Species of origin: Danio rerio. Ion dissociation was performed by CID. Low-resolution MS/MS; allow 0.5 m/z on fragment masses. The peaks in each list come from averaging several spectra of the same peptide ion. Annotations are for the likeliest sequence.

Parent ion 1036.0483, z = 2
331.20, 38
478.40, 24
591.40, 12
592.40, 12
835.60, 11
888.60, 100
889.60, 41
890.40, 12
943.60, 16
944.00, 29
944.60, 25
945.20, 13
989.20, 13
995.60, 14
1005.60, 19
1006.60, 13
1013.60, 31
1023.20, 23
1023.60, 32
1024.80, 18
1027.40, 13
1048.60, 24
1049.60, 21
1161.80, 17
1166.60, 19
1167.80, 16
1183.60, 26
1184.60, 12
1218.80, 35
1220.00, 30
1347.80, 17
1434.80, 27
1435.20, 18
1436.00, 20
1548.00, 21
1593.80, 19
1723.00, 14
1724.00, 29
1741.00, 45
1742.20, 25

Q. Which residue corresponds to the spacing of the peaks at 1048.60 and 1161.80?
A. Gap: 113.20 | Match: leucine or isoleucine (L/I) | Residue mass: 113.08

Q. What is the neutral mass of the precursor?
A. 2070.082 Da, from (m/z − 1.00728) × 2.

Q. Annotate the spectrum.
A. 331.20 -> y3; 478.40 -> y4; 591.40 -> y5; 835.60 -> b8-H2O; 888.60 -> y8; 889.60 -> y8 13C; 944.00 -> y17(2+); 995.60 -> a10; 1005.60 -> b10-H2O; 1023.60 -> b10; 1027.40 -> precursor-H2O(2+); 1048.60 -> y9; 1161.80 -> y10; 1166.60 -> b11-NH3; 1183.60 -> b11; 1184.60 -> b11 13C; 1218.80 -> y11; 1220.00 -> y11 13C; 1347.80 -> y12; 1434.80 -> y13; 1548.00 -> y14; 1593.80 -> b15; 1723.00 -> b16-H2O; 1724.00 -> b16-NH3; 1741.00 -> b16; 1742.20 -> b16 13C

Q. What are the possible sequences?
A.
* NAPQILSEGLC(+57.02)PSILFPSK 99%

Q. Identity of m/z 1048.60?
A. You are looking at y9 at m/z 1048.60, which corresponds to the last 9 residues (CPSILFPSK), charge 1+.

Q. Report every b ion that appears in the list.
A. b10, b11, b15 and b16.

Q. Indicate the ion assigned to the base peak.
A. The peak at m/z 888.60 belongs to y8, i.e. the last 8 residues (PSILFPSK), charge 1+.

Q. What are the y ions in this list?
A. y3, y4, y5, y8, y9, y10, y11, y12, y13, y14 and y17.